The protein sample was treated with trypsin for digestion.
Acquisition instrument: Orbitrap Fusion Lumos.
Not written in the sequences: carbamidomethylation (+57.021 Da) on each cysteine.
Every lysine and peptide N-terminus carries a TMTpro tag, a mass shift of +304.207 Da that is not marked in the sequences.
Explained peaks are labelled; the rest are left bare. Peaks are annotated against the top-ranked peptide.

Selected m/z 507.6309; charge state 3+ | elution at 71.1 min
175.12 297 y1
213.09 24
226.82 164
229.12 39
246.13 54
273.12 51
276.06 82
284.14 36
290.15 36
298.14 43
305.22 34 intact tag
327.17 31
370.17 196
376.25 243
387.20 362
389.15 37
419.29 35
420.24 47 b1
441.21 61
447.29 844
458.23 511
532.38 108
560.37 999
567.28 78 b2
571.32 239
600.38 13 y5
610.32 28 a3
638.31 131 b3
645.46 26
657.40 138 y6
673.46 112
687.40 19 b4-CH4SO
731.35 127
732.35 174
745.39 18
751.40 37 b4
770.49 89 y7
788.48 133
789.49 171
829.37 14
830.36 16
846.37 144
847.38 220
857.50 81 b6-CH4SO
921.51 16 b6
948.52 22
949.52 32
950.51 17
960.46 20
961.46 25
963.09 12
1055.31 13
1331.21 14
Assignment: DM(ox)ALIGQALIR [90%]
Modified residues: oxidation on M2 | Molecular formula: C60[13C]7H118N16[15N]2O19S | Calculated mass: 1519.8717 Da | Share of listed intensity explained: 15% | Cleavages seen: 7 of 10 | Order not fixed by the main ion series: Q7-I10
Looks chimeric with: AALIDCLAPDR, charge 3, m/z 506.95; its peaks: y2 290.15, y3 387.20, b2 447.29, y4 458.23, b3 560.37, y5 571.32, b4 673.46, y6 731.35, b5 788.48, y7 846.37, b6 948.52